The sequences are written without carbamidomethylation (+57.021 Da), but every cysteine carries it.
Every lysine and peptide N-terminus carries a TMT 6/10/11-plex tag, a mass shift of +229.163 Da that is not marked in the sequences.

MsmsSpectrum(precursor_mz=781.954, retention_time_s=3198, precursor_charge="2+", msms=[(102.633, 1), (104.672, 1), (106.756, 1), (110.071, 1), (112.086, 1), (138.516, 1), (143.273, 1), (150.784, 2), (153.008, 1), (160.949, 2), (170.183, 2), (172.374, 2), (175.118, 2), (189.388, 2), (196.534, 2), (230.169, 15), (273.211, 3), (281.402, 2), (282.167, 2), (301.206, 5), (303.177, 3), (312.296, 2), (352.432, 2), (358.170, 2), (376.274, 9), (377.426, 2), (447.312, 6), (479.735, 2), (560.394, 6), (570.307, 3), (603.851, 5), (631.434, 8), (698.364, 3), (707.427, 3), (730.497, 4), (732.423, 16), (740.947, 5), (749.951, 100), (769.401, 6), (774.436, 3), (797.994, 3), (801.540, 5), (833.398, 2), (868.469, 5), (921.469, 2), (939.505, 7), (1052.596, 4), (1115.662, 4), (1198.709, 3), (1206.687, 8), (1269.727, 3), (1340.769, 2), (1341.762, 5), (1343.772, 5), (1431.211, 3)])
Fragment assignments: 376.27 -> y1 +K; 447.31 -> y2 +A; 560.39 -> y3 +L; 631.43 -> y4 +A; 730.50 -> y5 +V; 801.54 -> y6 +A; 1115.66 -> y9 +GEQ; 301.21 -> b1 +A; 833.40 -> b6; 570.31 -> b4-CH4SO; 698.36 -> b5-CH4SO; 769.40 -> b6-CH4SO; 868.47 -> b7-CH4SO; 939.51 -> b8-CH4SO; 1052.60 -> b9-CH4SO; 273.21 -> a1; 749.95 -> precursor-CH4SO²⁺; 230.17 -> whole tag
Top hit: AM(+15.99)GEQAVALAK, secure
Molecular formula: C62[13C]8H121N15[15N]2O20S; Calculated mass: 1561.8904 Da; Intensity explained: 65%; Cleavages seen: 8 of 10; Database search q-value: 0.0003; From protein: Propionyl-CoA carboxylase alpha chain, mitochondrial (PCCA, A0ABI7WMW2); Protein positions: 344-354; Organism: Felis catus; Residues whose order the peaks leave open: G3-Q5

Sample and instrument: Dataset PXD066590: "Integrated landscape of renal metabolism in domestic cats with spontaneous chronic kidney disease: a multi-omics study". The sample originates from Felis catus. Recorded for this sample: material: kidney cortex. The protease here was trypsin. Instrument: Orbitrap Fusion Lumos.